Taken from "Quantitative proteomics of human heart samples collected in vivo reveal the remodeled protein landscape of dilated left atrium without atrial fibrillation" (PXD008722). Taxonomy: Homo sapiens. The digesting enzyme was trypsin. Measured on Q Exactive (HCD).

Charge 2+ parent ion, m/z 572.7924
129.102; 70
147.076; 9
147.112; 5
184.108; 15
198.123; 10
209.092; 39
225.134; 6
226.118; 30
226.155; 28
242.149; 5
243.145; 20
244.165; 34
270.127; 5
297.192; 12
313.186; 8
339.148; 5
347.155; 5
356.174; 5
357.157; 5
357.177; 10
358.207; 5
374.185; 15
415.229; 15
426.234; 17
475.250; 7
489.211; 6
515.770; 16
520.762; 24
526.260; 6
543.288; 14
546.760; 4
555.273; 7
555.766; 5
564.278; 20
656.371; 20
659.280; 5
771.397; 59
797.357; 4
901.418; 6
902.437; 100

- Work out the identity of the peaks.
  y1 at 147.112 | y2 at 244.165 | y3 at 358.207 | y4 at 415.229 | y5 at 543.288 | y6 at 656.371 | y7 at 771.397 | y8 at 902.437 | y9^2 at 515.770 | b2 at 243.145 | b3 at 374.185 | b4 at 489.211 | b8 at 901.418 | y1-H2O at 129.102 | y2-H2O at 226.155 | y5-NH3 at 526.260 | b2-H2O at 225.134 | b2-NH3 at 226.118 | b3-H2O at 356.174 | b3-NH3 at 357.157 | precursor-NH3^2 at 564.278 | internal-IQ at 242.149 | internal-DIQ at 357.177

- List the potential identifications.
  - NKMDIQGNPK | 0.99

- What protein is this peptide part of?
  Myosin-binding protein H-like (MYBPHL, A2RUH7), residues 297 to 306.

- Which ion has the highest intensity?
  The peak at m/z 902.437 belongs to y8, i.e. the last 8 residues (MDIQGNPK), charge 1+.